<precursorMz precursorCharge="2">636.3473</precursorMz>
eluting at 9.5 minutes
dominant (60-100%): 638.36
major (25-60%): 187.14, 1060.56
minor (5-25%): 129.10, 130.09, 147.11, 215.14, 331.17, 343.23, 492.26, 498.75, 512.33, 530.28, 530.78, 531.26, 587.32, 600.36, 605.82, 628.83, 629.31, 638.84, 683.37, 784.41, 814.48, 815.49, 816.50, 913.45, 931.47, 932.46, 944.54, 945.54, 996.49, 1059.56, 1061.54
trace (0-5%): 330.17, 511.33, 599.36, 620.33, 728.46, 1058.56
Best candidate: TLDESKSPAPVK
Posterior probability: 0.90
Modifications: none
Error: +2.5 ppm
Taxon: Methanococcus maripaludis
Neutral mass: 1270.680 Da
Stretches of unproven order: T1-L2, E4-S7, P8-A9, P10-V11
Interpreted peaks: 129.10 -> y1-H2O, 130.09 -> y1-NH3, 147.11 -> y1, 187.14 -> a2, 215.14 -> b2, 330.17 -> b3, 343.23 -> y3, 511.33 -> y5

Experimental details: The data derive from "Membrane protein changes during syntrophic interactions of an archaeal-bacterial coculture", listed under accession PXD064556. Species in the dataset: Nitratidesulfovibrio vulgaris str. Hildenborough and Methanococcus maripaludis S2. Cleavage enzyme: trypsin. Mass spectrometer: Orbitrap Exploris 480. Fragmentation method: HCD.